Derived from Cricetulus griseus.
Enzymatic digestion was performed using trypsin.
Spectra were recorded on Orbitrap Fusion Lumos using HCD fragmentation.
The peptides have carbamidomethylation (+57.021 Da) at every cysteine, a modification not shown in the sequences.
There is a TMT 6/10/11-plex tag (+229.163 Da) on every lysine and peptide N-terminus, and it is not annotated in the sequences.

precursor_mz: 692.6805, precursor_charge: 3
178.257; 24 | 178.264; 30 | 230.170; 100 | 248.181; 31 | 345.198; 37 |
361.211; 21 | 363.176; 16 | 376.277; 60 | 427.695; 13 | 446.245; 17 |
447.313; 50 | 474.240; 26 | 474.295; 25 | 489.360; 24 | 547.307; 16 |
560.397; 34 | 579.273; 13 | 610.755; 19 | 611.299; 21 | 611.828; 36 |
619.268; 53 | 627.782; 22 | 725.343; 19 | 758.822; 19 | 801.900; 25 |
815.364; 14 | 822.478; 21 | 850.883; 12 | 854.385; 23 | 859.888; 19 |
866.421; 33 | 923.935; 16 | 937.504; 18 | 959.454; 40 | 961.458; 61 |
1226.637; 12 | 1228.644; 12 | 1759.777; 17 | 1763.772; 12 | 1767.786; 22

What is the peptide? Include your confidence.
DEHNEERDMMLAK
Assignment confidence: 0.99

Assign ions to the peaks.
tag ion = 230.170, b1 = 345.198, b4^2 = 363.176, y1 = 376.277, b5^2 = 427.695, a2 = 446.245, y2 = 447.313, b2 = 474.240, y7^2 = 547.307, y3 = 560.397, b3 = 611.299, y8^2 = 611.828, b8-17^2 = 619.268, b8^2 = 627.782, b4 = 725.343, b10^2 = 758.822, y11^2 = 801.900, b11^2 = 815.364, y5 = 822.478, b12^2 = 850.883, b5 = 854.385, y12^2 = 866.421, y6 = 937.504

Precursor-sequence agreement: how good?
Referenced to the computed m/z of 692.6800, the error is +0.7 ppm.

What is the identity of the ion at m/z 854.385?
The annotation at m/z 854.385 is b5, which stands for the first 5 residues (DEHNE), charge 1+.

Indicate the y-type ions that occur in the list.
y1, y2, y3, y5, y6, y7, y8, y11 and y12.

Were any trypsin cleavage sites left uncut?
Missed sites: 1, after R7.